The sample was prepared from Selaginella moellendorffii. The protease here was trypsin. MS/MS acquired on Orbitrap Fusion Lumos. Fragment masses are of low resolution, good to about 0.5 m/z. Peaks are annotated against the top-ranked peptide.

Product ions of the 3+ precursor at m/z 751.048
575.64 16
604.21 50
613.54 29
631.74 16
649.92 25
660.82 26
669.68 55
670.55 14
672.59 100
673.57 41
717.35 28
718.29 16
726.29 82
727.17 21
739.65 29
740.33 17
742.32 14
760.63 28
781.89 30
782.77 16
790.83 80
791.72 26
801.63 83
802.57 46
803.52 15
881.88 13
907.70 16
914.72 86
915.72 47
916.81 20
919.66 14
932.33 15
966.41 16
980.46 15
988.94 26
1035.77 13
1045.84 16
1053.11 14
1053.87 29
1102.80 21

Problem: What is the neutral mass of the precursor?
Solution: It comes to 2250.122 Da, via (m/z − 1.00728) × 3.

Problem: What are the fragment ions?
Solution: 575.64 [b9^2 or y4], 604.21 [b10^2], 613.54 [b5], 669.68 [b11^2], 672.59 [y5], 673.57 [y5 isotope], 726.29 [b12^2], 760.63 [b6], 790.83 [b13^2], 801.63 [y6], 802.57 [y6 isotope], 907.70 [b7], 914.72 [y7], 915.72 [y7 isotope], 932.33 [b15^2], 988.94 [b16^2], 1035.77 [b8], 1045.84 [y8], 1053.11 [b17^2], 1102.80 [y9]

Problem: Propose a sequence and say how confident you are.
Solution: REDLVFFQNGMLEPWLEK (99%)

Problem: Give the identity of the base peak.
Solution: At m/z 672.59: y5, corresponding to the last 5 residues (PWLEK), charge 1+.

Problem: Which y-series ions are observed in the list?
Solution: y5, y6, y7, y8 and y9.